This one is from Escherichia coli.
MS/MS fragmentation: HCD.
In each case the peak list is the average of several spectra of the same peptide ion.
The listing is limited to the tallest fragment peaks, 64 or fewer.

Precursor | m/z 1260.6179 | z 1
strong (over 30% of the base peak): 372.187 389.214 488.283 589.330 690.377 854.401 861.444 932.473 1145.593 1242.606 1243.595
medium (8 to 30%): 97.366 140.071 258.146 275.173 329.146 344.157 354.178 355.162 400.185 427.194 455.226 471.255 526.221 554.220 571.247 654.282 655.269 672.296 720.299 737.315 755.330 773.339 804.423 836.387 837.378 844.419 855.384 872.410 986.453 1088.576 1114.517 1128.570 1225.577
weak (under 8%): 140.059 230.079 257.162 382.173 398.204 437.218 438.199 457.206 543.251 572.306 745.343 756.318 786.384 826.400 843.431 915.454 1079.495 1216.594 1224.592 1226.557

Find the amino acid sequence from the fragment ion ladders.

Neutral precursor mass: 1259.611 Da, from m/z 1260.6179 at charge 1+.

Reading from the C-terminal end, the y series starts at water plus a proton (19.018):
y2 275.173: +256.155 = maybe K + Q; order not shown
y3 389.214: +114.041 = N
y4 488.283: +99.069 = V
y5 589.330: +101.047 = T
y6 690.377: +101.047 = T
y7 804.423: +114.046 = N
y8 861.444: +57.021 = G
y9 932.473: +71.029 = A
y? 1088.576: +156.103 = maybe R, or G + V; order not shown
y? 1145.593: +57.017 = G
The whole peptide (MH+) lies 115.02 above the last y ion, matching perhaps D

We read the b series from the N-terminus, starting from a proton (1.007):
b? 230.079: +229.072 = maybe D + N; order not shown
b? 329.146: +99.067 = V
b? 400.185: +71.039 = A
b? 457.206: +57.021 = G
b? 571.247: +114.041 = N
b? 672.296: +101.049 = T
b? 773.339: +101.043 = T
b? 872.410: +99.071 = V
b? 986.453: +114.043 = N
b? 1114.517: +128.064 = Q
From the last b ion to the whole peptide (MH+, less water): 128.09 = K

Across the two ladders, b 230.079 to the complement of y 1088.576: 57.03 = G

Putting the steps together: <115.02>GGVAGNTTVNQK. This is not a full sequence.

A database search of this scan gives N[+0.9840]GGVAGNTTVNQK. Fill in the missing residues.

The gap of 115.02 is N[+0.9840], calculated 115.027.
The whole peptide comes to 1259.611 Da, against 1259.611 measured.

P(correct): 99%
Ion assignments:
b3	230.08
y2-H2O	257.16
y2	275.17
b4	329.15
internal AGNT	344.16
a5	372.19
y3	389.21
b5	400.19
b6	457.21
y4	488.28
a7	543.25
b7-NH3	554.22
b7	571.25
y5	589.33
b8-H2O	654.28
b8-NH3	655.27
b8	672.30
y6	690.38
a9	745.34
b9-H2O	755.33
b9-NH3	756.32
b9	773.34
y7	804.42
y8-H2O	843.43
y8-NH3	844.42
b10-H2O	854.40
b10-NH3	855.38
y8	861.44
b10	872.41
y9-NH3	915.45
y9	932.47
b11	986.45
y11	1088.58
b12	1114.52
y12-NH3	1128.57
y12	1145.59
precursor-H2O	1242.61
precursor-NH3	1243.60